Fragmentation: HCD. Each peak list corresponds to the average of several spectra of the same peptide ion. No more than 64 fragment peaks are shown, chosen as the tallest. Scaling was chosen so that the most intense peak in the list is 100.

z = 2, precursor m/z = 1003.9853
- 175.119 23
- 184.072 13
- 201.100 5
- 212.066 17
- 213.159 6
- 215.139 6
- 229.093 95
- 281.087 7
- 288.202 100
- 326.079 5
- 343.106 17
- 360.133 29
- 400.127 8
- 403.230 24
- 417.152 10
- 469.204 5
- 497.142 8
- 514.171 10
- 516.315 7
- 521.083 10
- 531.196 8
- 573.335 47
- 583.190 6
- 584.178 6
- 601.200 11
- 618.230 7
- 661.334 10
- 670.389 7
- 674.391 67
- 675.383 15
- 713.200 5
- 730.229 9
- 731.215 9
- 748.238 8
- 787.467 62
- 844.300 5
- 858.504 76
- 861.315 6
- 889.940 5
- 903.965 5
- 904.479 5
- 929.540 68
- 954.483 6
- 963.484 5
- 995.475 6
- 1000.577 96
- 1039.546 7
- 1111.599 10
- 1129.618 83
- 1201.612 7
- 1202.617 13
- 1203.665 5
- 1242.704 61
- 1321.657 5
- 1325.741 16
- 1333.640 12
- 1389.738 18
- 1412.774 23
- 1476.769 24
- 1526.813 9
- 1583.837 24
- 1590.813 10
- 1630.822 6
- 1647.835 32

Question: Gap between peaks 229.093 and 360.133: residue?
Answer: Delta = 131.040; match: methionine (M) (residue mass 131.040).

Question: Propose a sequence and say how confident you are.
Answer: NNMGNSM[+15.9949]LEAAALTGLDLR [0.99]

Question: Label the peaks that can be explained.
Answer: y_1 = 175.119 | a_2 = 201.100 | b_2-NH3 = 212.066 | internal-LT = 215.139 | b_2 = 229.093 | y_2 = 288.202 | b_3-NH3 = 343.106 | b_3 = 360.133 | b_4-NH3 = 400.127 | y_3 = 403.230 | b_4 = 417.152 | b_5-NH3 = 514.171 | y_4 = 516.315 | b_5 = 531.196 | y_5 = 573.335 | b_6-NH3 = 601.200 | b_6 = 618.230 | b_7-NH3 = 748.238 | y_7 = 787.467 | y_8 = 858.504 | b_8-NH3 = 861.315 | y_17++ = 889.940 | y_9 = 929.540 | p-NH3++ = 995.475 | y_10 = 1000.577 | y_11-H2O = 1111.599 | y_11 = 1129.618 | y_12 = 1242.704 | y_13-CH4SO = 1325.741 | y_13 = 1389.738 | y_14-CH4SO = 1412.774 | y_14 = 1476.769 | y_15-CH4SO = 1526.813 | y_16-CH4SO = 1583.837 | y_15 = 1590.813 | y_16-NH3 = 1630.822 | y_16 = 1647.835

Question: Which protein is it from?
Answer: Ornithine carbamoyltransferase subunit I (argI, P04391), residues 167 to 185 (not unique: other genes encoding it, 1).

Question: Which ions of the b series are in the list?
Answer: b2, b3, b4, b5 and b6.

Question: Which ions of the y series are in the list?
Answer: y1, y2, y3, y4, y5, y7, y8, y9, y10, y11, y12, y13, y14, y15, y16 and y17.